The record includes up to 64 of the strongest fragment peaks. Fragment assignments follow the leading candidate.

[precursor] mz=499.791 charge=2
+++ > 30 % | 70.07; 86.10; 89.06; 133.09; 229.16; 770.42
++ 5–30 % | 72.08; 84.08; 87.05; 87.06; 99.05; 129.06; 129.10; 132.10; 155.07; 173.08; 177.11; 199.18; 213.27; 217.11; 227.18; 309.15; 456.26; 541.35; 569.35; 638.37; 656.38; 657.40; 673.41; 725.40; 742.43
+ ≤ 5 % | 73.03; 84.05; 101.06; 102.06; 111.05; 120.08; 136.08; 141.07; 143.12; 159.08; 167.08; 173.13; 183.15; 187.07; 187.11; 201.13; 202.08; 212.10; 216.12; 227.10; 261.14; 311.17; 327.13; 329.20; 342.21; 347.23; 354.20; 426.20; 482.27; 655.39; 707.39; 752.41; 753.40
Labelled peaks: 70.07 [Imm-P], 84.05 [Imm-E-H2O], 86.10 [Imm-L/I], 87.06 [Imm-N], 102.06 [Imm-E], 132.10 [y1+], 173.13 [int IS-CO], 201.13 [int IS], 202.08 [int SN], 212.10 [int NP], 229.16 [y2+], 456.26 [b4+], 541.35 [a5+], 569.35 [b5+], 638.37 [b6-H2O+], 656.38 [b6+], 742.43 [a7+], 752.41 [b7-H2O+], 753.40 [b7-NH3+], 770.42 [b7+]
Match: REIGISNPL, probability 99%
Modified residues: none; Formula: C43H75N13O14; Explained intensity: 57%; Cleavages seen: 5 of 8; Precursor neutral mass: 997.567 Da; Residues whose order the peaks leave open: R1-G4

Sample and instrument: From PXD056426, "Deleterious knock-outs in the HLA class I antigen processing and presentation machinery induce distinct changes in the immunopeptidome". Organism of origin: Homo sapiens. Sample conditions: strain: HAP1; material: cultured cells; extract: HLA class I immunopeptides (W6/32 immunoprecipitation). The samples were not digested with a protease. Fragmentation was carried out by HCD, with Q Exactive HF as the instrument.